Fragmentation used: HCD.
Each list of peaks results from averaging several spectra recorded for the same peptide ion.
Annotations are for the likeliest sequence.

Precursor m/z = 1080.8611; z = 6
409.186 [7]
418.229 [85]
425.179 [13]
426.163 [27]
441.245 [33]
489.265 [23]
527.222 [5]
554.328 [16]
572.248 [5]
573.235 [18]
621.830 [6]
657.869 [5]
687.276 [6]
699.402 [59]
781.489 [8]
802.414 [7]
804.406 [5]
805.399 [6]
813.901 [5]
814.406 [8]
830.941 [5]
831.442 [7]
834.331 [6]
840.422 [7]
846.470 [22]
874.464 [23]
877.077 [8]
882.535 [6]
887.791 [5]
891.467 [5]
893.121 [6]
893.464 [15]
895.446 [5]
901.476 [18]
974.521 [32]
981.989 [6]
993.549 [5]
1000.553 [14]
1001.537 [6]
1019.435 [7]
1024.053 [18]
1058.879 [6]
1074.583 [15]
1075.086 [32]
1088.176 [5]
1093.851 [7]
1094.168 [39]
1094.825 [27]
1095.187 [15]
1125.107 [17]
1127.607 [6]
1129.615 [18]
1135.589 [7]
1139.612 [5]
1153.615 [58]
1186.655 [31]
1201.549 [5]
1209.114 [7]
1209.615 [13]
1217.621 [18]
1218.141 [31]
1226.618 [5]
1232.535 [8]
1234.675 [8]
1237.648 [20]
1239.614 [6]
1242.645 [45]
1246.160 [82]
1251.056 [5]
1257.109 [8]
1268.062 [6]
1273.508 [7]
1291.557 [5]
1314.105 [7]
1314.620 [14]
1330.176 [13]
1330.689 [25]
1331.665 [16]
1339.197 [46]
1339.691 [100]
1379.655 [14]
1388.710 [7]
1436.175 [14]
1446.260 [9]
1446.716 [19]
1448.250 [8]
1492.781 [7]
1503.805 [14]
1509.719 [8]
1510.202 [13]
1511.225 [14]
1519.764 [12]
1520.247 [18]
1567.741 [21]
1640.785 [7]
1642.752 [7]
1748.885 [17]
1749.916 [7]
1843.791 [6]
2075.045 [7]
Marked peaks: FNF internal (409.186), y4 (418.229), NFY internal (425.179), YFD internal (426.163), b4 (441.245), y5 (489.265), b5 (554.328), FNFY internal (572.248), FYFD internal (573.235), b11(2+) (621.830), y13(2+) (657.869), y7 (699.402), b7 (781.489), b15-NH3(2+) (805.399), b15(2+) (813.901), b15(2+)+i (814.406), y17(2+) (830.941), y17(2+)+i (831.442), b16-H2O(2+) (840.422), y8 (846.470), y18(2+) (874.464), b8 (882.535), y27(3+) (893.121), y27(3+)+i (893.464), y20(2+) (974.521), y21(2+) (1024.053), y22(2+) (1074.583), y22(2+)+i (1075.086), b28(3+) (1093.851), y23(2+) (1125.107), b10 (1127.607), y11 (1129.615), y24(2+) (1153.615), y12 (1186.655), y25-NH3(2+) (1209.114), y25-NH3(2+)+i (1209.615), y25(2+) (1217.621), y25(2+)+i (1218.141), y26-NH3(2+) (1237.648), b11 (1242.645), y26(2+) (1246.160), b23(2+) (1314.105), b23(2+)+i (1314.620), y27-H2O(2+) (1330.176), y27-NH3(2+) (1330.689), y27(2+) (1339.197), b12 (1339.691), b24(2+) (1379.655), y28(2+) (1388.710), b25(2+) (1436.175), y29(2+) (1446.260), b26(2+) (1509.719), b26(2+)+i (1510.202), y30-NH3(2+) (1511.225), y30(2+) (1519.764), y30(2+)+i (1520.247), b31-H2O(2+) (1843.791)
Assignment: NQVVLKVTNMDPADTATYYC(cam)ARDMIFNFYFDVWGQGTTVTVSSASTKGPSVFPLAPSSK
Confidence in the match: 99%
Mods: carbamidomethylation on C20
Elemental formula: C291H440N72O90S3
Calculated monoisotopic mass: 6479.1229 Da
Order not shown by the fragments: N1-V4, K6-V7, N9-M10, A13-T15, A16-D23, N27-F28, T40-V41, S43-T46, P49-V51, P53-L54, P56-K59